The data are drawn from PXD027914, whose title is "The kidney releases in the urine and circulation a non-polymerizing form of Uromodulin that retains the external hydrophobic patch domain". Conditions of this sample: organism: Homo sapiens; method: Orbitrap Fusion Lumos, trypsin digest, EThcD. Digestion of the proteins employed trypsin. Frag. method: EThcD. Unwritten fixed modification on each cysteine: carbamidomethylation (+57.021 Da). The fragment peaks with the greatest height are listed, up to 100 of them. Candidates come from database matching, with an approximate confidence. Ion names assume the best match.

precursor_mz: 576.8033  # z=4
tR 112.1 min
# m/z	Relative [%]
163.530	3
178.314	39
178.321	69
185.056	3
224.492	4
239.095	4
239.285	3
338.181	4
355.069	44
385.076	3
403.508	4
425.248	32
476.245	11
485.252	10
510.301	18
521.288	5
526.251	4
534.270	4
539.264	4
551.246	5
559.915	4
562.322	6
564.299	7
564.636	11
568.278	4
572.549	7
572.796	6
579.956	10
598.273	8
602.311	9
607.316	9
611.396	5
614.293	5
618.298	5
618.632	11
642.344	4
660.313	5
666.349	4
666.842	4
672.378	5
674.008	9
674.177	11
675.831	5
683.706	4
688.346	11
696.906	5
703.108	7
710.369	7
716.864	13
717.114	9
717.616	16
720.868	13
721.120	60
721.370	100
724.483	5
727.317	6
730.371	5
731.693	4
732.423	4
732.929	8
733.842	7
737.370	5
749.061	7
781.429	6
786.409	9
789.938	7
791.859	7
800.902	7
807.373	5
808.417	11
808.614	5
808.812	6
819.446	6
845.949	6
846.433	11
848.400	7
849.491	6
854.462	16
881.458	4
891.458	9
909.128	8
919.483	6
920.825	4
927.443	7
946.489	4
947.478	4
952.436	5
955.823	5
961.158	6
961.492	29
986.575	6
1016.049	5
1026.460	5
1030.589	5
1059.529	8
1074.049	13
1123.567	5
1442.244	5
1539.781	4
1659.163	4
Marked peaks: {"338.18": "y(2) +YR", "485.25": "y(3) +F", "614.29": "y(4) +E", "534.27": "y(18)⁴⁺", "598.27": "z(4)", "727.32": "z(5) +E", "1026.46": "z(8) +LAD", "660.31": "z(11)²⁺ +HVG", "733.84": "z(12)²⁺ +F", "1059.53": "z(18)²⁺", "730.37": "z(19)³⁺ +A", "781.43": "b(15)²⁺", "521.29": "b(15)³⁺", "845.95": "b(16)²⁺ +E", "564.30": "b(16)³⁺", "607.32": "b(17)³⁺ +E", "611.40": "c(6)", "724.48": "c(7) +L", "986.58": "c(9) +DF", "562.32": "c(10)²⁺ +H", "696.91": "c(13)²⁺ +VGL", "732.42": "c(14)²⁺ +A", "789.94": "c(15)²⁺ +D", "854.46": "c(16)²⁺ +E", "1074.05": "c(19)²⁺ +EFY", "572.55": "precursor-NH3⁴⁺", "564.64": "b(16)³⁺ isotope", "572.80": "precursor-NH3⁴⁺ isotope"}
Interpretation: VARPLGLDFHVGLADEEFYR
ID confidence: probable
Could also be: none
Modifications: none
Theoretical neutral mass: 2303.1699 Da
Precursor error: +6.2 ppm
Matched intensity: 19%
Backbone bonds with an ion: 15 of 19